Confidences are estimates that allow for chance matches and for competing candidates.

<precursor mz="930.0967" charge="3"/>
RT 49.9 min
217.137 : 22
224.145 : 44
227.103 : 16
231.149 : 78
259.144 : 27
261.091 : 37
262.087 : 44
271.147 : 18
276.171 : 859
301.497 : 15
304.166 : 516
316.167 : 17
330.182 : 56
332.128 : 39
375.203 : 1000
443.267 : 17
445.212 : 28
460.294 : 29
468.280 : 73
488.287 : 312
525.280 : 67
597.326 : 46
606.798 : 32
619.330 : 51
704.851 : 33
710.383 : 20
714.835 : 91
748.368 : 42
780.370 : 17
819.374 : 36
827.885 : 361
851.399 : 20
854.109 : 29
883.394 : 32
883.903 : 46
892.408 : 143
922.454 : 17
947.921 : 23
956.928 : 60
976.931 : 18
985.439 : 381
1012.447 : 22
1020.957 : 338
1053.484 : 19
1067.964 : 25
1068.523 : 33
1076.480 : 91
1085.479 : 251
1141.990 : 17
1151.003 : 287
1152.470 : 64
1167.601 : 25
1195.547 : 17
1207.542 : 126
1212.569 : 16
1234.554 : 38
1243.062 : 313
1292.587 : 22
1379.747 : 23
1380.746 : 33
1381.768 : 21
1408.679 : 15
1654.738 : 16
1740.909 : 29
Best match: [Carbamidomethyl]-FVALMEAGEEPESEAAMAAAEEHRR (prob. 90%)
Modified residues: carbamidomethylation on the N-terminus
Molecular formula: C116H182N34O42S2
Calculated mass: 2787.2592 Da
Precursor error: +3.2 ppm
Explained intensity: 88%
Bond coverage: 14 of 24
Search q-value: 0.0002
Neutral mass: 2787.268 Da
What each peak is: internal EP at 227.103, internal ME at 261.091, a_2 at 276.171, b_2 at 304.166, internal ALM at 316.167, internal MEA at 332.128, b_3 at 375.203, internal ALME at 445.212, a_4 at 460.294, y_3 at 468.280, b_4 at 488.287, y_4 at 597.326, y_11 2+ at 606.798, b_5 at 619.330, y_13 2+ at 714.835, b_6 at 748.368, y_6-NH3 at 780.370, y_15-NH3 2+ at 819.374, y_15 2+ at 827.885, y_16-H2O 2+ at 883.394, y_16-NH3 2+ at 883.903, y_16 2+ at 892.408, y_8-NH3 at 922.454, y_17-H2O 2+ at 947.921, y_17 2+ at 956.928, y_18-NH3 2+ at 976.931, y_18 2+ at 985.439, y_19-NH3 2+ at 1012.447, y_19 2+ at 1020.957, y_9-NH3 at 1053.484, y_20-H2O 2+ at 1076.480, y_20 2+ at 1085.479, y_21-H2O 2+ at 1141.990, y_21 2+ at 1151.003, y_22 2+ at 1207.542, y_23-NH3 2+ at 1234.554, y_23 2+ at 1243.062, y_24 2+ at 1292.587

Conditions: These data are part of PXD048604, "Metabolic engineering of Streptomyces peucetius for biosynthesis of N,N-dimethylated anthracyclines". Sample species: Streptomyces peucetius subsp. caesius. Proteins were subjected to digestion with trypsin. Mass spectrometer: Q Exactive HF. Fragmentation method: HCD.